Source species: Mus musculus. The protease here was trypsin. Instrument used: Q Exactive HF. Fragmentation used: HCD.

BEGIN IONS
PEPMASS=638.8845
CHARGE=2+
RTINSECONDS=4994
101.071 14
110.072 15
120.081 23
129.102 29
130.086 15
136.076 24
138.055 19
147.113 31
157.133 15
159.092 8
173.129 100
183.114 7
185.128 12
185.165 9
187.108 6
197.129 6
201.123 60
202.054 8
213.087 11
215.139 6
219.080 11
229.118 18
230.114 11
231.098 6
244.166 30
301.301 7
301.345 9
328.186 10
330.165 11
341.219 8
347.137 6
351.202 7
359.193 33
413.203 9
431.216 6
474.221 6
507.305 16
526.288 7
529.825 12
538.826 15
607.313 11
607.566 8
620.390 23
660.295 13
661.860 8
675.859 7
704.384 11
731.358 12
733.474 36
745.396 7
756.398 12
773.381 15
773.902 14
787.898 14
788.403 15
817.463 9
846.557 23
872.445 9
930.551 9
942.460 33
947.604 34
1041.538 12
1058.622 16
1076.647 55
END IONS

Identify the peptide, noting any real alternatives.
TVETLLLRFGK, probability 99%

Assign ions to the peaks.
ion	m/z
imm(F)	120.081
y1-18	129.102
y1-17	130.086
y1	147.113
a2	173.129
b2-18	183.114
y2-17	187.108
int TL-18	197.129
b2	201.123
int ET-18	213.087
int TL	215.139
int VE	229.118
int ET	231.098
b3	330.165
y3	351.202
b4-18	413.203
b4	431.216
y4	507.305
b5-18	526.288
y9-18(2+)	529.825
y9(2+)	538.826
y5	620.390
y6	733.474
y7	846.557
y8	947.604
y9	1076.647

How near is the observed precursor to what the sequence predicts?
From the calculated m/z, 638.8848, an error of -0.5 ppm follows.

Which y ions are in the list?
y1, y3, y4, y5, y6, y7, y8 and y9.